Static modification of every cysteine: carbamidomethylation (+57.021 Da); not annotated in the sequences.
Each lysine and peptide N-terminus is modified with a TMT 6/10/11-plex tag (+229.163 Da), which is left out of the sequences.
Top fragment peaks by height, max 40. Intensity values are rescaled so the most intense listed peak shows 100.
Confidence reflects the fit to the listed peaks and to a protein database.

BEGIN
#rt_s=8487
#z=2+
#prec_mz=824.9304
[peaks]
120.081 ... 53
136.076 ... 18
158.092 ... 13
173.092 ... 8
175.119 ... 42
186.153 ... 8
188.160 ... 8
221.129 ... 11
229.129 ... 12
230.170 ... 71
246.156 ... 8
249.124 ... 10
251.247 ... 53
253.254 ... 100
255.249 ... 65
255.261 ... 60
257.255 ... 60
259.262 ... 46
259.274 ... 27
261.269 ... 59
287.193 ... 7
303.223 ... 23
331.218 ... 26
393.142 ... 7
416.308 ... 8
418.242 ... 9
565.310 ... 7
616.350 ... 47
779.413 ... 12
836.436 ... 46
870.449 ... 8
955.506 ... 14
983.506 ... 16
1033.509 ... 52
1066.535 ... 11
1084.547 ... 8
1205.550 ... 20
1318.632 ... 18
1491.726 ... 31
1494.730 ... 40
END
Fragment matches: y1 at 175.119, y2 at 246.156, y4 at 418.242, y5 at 565.310, y8 at 870.449, y9 at 1033.509, y11 at 1205.550, y12 at 1318.632, b1 at 331.218, b4 at 616.350, b5 at 779.413, b6 at 836.436, b7 at 983.506, b8 at 1084.547, y1-NH3 at 158.092, y2-NH3 at 229.129, b8-H2O at 1066.535, a1 at 303.223, a2 at 416.308, a7 at 955.506, int(AT) at 173.092, int(FT-CO) at 221.129, int(FT) at 249.124, int(GDYG) at 393.142, imm F at 120.081, imm Y at 136.076, tag ion at 230.170
Best candidate: TLGDYGFTFATAR - firm
Bonds covered: 10 of 12
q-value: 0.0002
Order not fixed by the main ion series: G3-D4, A10-T11

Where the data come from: The analysed material came from Mytilus galloprovincialis. Experimental condition: material: oocytes; multiplexed conditions: seawater control, DMSO 1.5 M, ethylene glycol 1.5 M, each cryoprotectant with flash freezing or monitored slow freezing; fraction: 6. The sample was digested using trypsin. Source instrument: LTQ Orbitrap Elite.